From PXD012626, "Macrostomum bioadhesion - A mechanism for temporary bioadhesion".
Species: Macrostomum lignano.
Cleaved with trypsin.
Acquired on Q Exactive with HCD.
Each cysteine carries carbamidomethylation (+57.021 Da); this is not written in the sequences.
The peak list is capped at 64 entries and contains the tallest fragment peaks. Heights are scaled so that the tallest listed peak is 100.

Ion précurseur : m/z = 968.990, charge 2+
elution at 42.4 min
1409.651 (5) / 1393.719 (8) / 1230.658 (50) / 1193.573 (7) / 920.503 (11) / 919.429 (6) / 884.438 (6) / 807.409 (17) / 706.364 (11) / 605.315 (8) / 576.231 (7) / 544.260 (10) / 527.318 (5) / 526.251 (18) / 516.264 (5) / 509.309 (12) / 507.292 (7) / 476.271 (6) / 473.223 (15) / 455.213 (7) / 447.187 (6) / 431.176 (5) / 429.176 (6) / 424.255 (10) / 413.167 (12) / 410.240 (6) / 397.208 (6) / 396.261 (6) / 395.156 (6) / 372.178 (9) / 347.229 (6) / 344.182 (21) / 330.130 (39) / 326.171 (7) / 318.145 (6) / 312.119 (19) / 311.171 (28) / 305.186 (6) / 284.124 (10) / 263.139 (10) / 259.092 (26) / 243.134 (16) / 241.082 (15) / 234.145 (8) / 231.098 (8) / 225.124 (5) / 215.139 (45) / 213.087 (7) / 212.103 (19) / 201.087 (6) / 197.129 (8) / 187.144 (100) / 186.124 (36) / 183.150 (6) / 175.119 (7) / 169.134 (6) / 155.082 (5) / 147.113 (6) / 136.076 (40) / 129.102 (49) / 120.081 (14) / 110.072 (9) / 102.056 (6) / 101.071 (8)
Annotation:
147.11: y1 +K
234.15: y2 +S
347.23: y3 +L
476.27: y4 +E
605.32: y5 +E
706.36: y6 +T
807.41: y7 +T
920.50: y8 +L
1230.66: y11 +PNV
1393.72: y12 +Y
215.14: b2 +TI
344.18: b3 +E
473.22: b4 +E
544.26: b5 +A
129.10: y1-H2O
197.13: b2-H2O
326.17: b3-H2O
455.21: b4-H2O
526.25: b5-H2O
187.14: a2
516.26: a5
201.09: int EA
212.10: int PN
213.09: int TE-H2O
225.12: int IE-H2O
231.10: int TE
241.08: int EE-H2O
243.13: int IE
259.09: int EE
311.17: int PNV
312.12: int EEA-H2O
330.13: int EEA
372.18: int IEE
424.26: int PNVL
102.06: immonium E
136.08: immonium Y
Peptide call: TIEEAYPNVLTTEELSK
Estimated confidence: high, 99%
Other candidates: none
Formula: C85H137N19O32
Bonds covered: 13 of 16
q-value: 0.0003